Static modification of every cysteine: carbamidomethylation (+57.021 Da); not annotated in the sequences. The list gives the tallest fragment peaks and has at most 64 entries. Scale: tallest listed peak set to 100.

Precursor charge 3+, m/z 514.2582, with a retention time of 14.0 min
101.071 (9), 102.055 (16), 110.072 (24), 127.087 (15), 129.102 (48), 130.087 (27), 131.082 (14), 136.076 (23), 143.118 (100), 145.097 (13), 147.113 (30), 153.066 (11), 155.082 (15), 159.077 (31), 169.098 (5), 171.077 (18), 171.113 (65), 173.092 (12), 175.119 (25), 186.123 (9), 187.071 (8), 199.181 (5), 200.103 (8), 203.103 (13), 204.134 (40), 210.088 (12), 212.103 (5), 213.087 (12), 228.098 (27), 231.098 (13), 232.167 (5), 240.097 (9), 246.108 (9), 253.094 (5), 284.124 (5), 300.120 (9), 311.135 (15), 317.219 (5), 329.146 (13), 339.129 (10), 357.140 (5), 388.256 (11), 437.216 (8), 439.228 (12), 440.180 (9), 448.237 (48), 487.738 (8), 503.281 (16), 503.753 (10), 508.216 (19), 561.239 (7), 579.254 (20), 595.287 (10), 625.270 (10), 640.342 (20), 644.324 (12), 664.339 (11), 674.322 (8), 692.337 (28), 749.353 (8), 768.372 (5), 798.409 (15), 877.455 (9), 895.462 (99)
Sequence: VATGSTEPGTHDALGK 0.99
Chemical formula: C64H105N19O25 | Theoretical neutral mass: 1539.7529 Da | Precursor mass error: -0.1 ppm | Intensity explained: 73% | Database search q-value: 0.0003 | Protein match: Clathrin heavy chain (CHC, B7G4Y3) | Position in protein: 853-868 | Species: Phaeodactylum tricornutum | Precursor neutral mass: 1539.753 Da
Fragment assignments:
m/z 102.055: immonium E
m/z 110.072: immonium H
m/z 127.087: internal-PG-CO
m/z 129.102: y1-H2O
m/z 130.087: y1-NH3
m/z 131.082: internal-TG-CO
m/z 143.118: a2
m/z 145.097: internal-AT-CO
m/z 147.113: y1
m/z 155.082: internal-PG
m/z 159.077: internal-TG
m/z 171.113: b2
m/z 173.092: internal-AT
m/z 186.123: y2-H2O
m/z 187.071: internal-DA
m/z 203.103: internal-TE-CO
m/z 204.134: y2
m/z 213.087: internal-TE-H2O
m/z 228.098: internal-TGS-H2O
m/z 231.098: internal-TE
m/z 246.108: internal-TGS
m/z 253.094: internal-HD
m/z 284.124: internal-EPG
m/z 317.219: y3
m/z 388.256: y4
m/z 437.216: internal-HDAL
m/z 439.228: y9-H2O++
m/z 448.237: y9++
m/z 503.281: y5
m/z 503.753: y10-H2O++
m/z 508.216: internal-PGTHD
m/z 579.254: internal-PGTHDA
m/z 640.342: y6
m/z 798.409: y8
m/z 877.455: y9-H2O
m/z 895.462: y9

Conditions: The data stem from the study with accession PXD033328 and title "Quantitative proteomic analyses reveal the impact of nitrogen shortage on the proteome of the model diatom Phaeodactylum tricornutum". Sample origin: Phaeodactylum tricornutum. The study provides a reference proteome of the model diatom Phaeodactylum tricornutum under nitrogen shortage. Cells were grown for 7 days in triplicate flasks in nitrogen-rich (10N10P) or nitrate-free (00N10P) artificial seawater medium, and proteomes were compared by label-free quantitative proteomics. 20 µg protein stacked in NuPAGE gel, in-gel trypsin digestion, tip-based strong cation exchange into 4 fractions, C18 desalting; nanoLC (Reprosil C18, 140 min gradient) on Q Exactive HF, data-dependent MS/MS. Recorded for this sample: strain: Pt1 CCMP2561; material: cells; time: 7 days. The digestion used trypsin. MS instrument: Q Exactive HF | fragmentation: HCD.